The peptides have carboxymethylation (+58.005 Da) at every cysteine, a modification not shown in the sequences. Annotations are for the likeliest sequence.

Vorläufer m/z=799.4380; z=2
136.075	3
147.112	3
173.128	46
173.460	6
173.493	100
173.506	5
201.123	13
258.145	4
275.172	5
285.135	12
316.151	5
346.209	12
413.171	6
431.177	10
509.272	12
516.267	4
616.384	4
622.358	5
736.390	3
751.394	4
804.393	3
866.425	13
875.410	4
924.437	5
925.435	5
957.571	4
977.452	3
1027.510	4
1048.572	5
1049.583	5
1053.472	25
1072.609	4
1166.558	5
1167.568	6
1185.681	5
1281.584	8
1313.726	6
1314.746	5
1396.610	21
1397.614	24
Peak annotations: 285.135: b2, 616.384: y5, 736.390: b6-H2O, 957.571: y8, 1072.609: y9, 1185.681: y10, 1313.726: y11
Peptide matches: {"FHQLDIIDLQSIR": 0.90}
Precursor error: -0.6 ppm; Share of listed intensity explained: 9%; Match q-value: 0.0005

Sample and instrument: The material is from Sus scrofa. Digestion was done with trypsin. Instrument used: Orbitrap Fusion.